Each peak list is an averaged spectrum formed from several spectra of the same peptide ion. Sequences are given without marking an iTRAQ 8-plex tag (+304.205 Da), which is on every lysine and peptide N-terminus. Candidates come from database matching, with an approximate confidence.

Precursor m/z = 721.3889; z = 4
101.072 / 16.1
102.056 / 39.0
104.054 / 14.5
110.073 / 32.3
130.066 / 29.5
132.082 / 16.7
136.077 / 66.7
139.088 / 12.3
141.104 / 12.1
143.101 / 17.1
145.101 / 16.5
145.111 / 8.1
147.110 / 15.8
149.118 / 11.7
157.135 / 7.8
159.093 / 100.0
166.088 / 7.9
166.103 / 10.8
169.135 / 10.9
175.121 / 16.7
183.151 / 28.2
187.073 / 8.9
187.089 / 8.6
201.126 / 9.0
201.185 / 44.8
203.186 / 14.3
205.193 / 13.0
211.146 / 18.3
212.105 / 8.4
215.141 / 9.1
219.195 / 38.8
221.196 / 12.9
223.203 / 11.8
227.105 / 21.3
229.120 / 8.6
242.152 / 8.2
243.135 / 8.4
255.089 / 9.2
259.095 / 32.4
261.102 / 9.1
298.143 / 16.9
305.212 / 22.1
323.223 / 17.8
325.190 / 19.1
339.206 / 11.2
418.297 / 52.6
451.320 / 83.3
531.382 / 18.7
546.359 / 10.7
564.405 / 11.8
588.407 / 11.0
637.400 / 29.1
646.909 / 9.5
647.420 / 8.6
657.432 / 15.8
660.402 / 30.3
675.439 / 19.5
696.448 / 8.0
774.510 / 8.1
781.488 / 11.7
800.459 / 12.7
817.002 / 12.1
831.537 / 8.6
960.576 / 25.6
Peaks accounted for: imm E at 102.06 | imm Y at 136.08 | imm W at 159.09 | int. PEA at 298.14 | cleaved tag at 305.21 | int. PIN at 325.19 | b1 at 418.30 | y1 at 451.32 | b2 at 531.38 | b3 at 588.41 | y2 at 637.40 | b4-H2O at 657.43 | b4 at 675.44 | b5 at 774.51 | y3 at 800.46 | b6 at 831.54 | b7 at 960.58
Suggested sequence: ILGSVGEPINPEAWEWYWK
How sure: 99%
Modified residues: only the fixed ones
Bonds covered: 10 of 18
From protein: Acetyl-coenzyme A synthetase (acs, P27550)
Taxon: Escherichia coli
Residues the ladder does not order: P8-W16

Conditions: Sample source (organism): Escherichia coli. Fragmentation method: HCD.